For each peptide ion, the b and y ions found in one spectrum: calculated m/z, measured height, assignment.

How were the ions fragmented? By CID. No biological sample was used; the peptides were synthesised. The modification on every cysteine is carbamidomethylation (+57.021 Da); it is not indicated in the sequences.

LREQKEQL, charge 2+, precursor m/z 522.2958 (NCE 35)
(259.153 1) [y4++],
(260.160 7) [y2],
(270.192 8) [b2],
(323.182 2) [y5++],
(328.198 3) [b5++],
(389.203 3) [y3],
(392.719 13) [b6++],
(399.235 16) [b3],
(456.749 64) [b7++],
(465.754 100) [y7++],
(517.298 3) [y4],
(527.294 15) [b4],
(645.357 4) [y5],
(655.389 42) [b5],
(774.399 4) [y6],
(784.431 33) [b6]

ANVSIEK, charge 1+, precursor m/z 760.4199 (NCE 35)
(276.155 30) [y2],
(285.156 17) [b3],
(372.188 27) [b4],
(389.239 37) [y3],
(476.271 100) [y4],
(485.272 29) [b5],
(575.340 50) [y5],
(614.314 58) [b6],
(689.383 10) [y6]

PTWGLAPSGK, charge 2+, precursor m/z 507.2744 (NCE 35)
(199.108 23) [b2],
(204.134 2) [y2],
(291.166 2) [y3],
(385.187 6) [b3],
(388.219 31) [y4],
(408.224 7) [y8++],
(442.208 9) [b4],
(459.256 35) [y5],
(555.293 10) [b5],
(572.340 16) [y6],
(626.330 13) [b6],
(629.362 65) [y7],
(810.414 1) [b8],
(815.441 100) [y8],
(916.489 18) [y9]

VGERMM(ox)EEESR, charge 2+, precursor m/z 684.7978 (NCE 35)
(262.151 99) [y2],
(286.140 1) [b3],
(391.194 25) [y3],
(425.183 2) [b7++],
(442.241 7) [b4],
(464.181 1) [y7++],
(489.705 2) [b8++],
(520.236 40) [y4],
(542.232 38) [y8++],
(554.226 5) [b9++],
(573.281 9) [b5],
(606.753 5) [y9++],
(635.264 12) [y10++],
(649.279 9) [y5],
(720.317 4) [b6],
(796.314 4) [y6],
(849.359 28) [b7],
(927.355 9) [y7],
(978.402 25) [b8],
(1107.445 100) [b9],
(1194.477 8) [b10],
(1212.498 4) [y9]

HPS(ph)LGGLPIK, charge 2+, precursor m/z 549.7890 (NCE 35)
(235.119 100) [b2],
(260.197 5) [y2],
(264.181 2) [y5++],
(286.615 12) [b5++],
(292.692 3) [y6++],
(315.126 3) [b6++],
(349.234 8) [y7++],
(357.250 39) [y3],
(371.668 4) [b7++],
(402.117 15) [b3],
(420.194 3) [b8++],
(432.733 22) [y8++],
(470.334 11) [y4],
(476.736 10) [b9++],
(481.260 68) [y9++],
(515.201 9) [b4],
(527.355 49) [y5],
(572.223 4) [b5],
(584.377 16) [y6],
(629.244 11) [b6],
(697.461 25) [y7],
(742.328 25) [b7],
(839.381 12) [b8],
(864.459 93) [y8],
(952.465 18) [b9],
(961.512 13) [y9]

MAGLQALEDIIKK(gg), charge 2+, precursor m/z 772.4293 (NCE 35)
(260.106 16) [b3],
(261.156 35) [y1],
(373.190 11) [b4],
(389.251 79) [y2],
(501.249 15) [b5],
(502.335 42) [y3],
(572.286 17) [b6],
(586.338 4) [y9++],
(615.419 34) [y4],
(642.880 8) [y10++],
(671.390 29) [y11++],
(685.370 18) [b7],
(706.909 10) [y12++],
(730.446 55) [y5],
(814.413 12) [b8],
(859.488 78) [y6],
(929.440 24) [b9],
(972.572 67) [y7],
(1042.524 31) [b10],
(1043.609 100) [y8],
(1155.608 50) [b11],
(1171.668 38) [y9],
(1283.703 13) [b12],
(1284.752 10) [y10],
(1341.774 6) [y11]

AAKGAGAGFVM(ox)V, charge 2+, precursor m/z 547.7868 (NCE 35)
(228.632 1) [b6++],
(265.122 52) [y2],
(271.176 4) [b3],
(328.198 4) [b4],
(364.190 26) [y3],
(366.195 1) [b9++],
(399.235 30) [b5],
(415.730 9) [b10++],
(456.257 12) [b6],
(476.750 15) [y10++],
(489.247 83) [b11++],
(511.258 10) [y4],
(512.268 11) [y11++],
(527.294 34) [b7],
(568.280 22) [y5],
(584.315 8) [b8],
(639.317 8) [y6],
(696.339 34) [y7],
(731.383 37) [b9],
(767.376 8) [y8],
(824.397 25) [y9],
(830.452 100) [b10],
(952.492 8) [y10],
(977.487 6) [b11]